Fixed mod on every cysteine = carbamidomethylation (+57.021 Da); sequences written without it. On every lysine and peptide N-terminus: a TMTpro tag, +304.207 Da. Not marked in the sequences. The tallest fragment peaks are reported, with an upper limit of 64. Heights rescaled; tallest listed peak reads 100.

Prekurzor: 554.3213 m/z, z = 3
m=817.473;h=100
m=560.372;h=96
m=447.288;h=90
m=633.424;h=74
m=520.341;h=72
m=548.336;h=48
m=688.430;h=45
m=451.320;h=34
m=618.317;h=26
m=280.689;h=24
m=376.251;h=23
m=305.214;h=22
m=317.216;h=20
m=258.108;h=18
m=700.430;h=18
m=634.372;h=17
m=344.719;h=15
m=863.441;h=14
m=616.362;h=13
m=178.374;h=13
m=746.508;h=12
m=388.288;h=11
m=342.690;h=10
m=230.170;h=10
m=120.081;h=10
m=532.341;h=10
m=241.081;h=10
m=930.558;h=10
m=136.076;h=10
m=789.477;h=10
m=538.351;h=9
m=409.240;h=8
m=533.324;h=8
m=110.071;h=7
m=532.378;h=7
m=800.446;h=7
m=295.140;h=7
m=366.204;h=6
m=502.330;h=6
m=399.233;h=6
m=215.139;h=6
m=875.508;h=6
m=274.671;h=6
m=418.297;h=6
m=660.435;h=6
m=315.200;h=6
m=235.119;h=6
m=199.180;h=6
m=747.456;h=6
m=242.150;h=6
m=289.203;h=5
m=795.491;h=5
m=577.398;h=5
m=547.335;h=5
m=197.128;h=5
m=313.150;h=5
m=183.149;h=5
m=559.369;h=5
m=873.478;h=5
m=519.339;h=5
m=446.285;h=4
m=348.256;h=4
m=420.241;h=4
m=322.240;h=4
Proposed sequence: AALQELLS(+79.97)K
Match confidence: firm, 99%
PTMs: phosphorylation on S8 | Chemical formula: C59[13C]14H128N13[15N]4O23P | Monoisotopic mass: 1659.9458 Da | Mass error: -2.2 ppm | Share of listed intensity explained: 64% | Bonds covered: 8 of 8 | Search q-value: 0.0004 | From protein: Small ribosomal subunit protein eS25 (Rps25, P62852) | Organism: Mus musculus | Neutral mass: 1659.942 Da | Residues the ladder does not order: none
Matched peaks: 242.150 internal LQ | 258.108 internal QE | 305.214 cleaved tag | 317.216 y3-H3PO4++ | 348.256 a1 | 366.204 y3++ | 376.251 b1 | 447.288 b2 | 451.320 y1 | 520.341 y2-H3PO4 | 532.378 a3 | 560.372 b3 | 618.317 y2 | 633.424 y3-H3PO4 | 660.435 a4 | 688.430 b4 | 746.508 y4-H3PO4 | 789.477 a5 | 800.446 b5-NH3 | 817.473 b5 | 930.558 b6

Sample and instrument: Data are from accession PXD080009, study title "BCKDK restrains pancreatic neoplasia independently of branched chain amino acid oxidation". The sample material stems from Mus musculus. Conditions of this sample: material: pancreas tissue; extract: phosphopeptide enrichment (Fe-NTA). Proteolytic enzyme: trypsin. How were the spectra acquired? On Orbitrap Fusion Lumos, using HCD.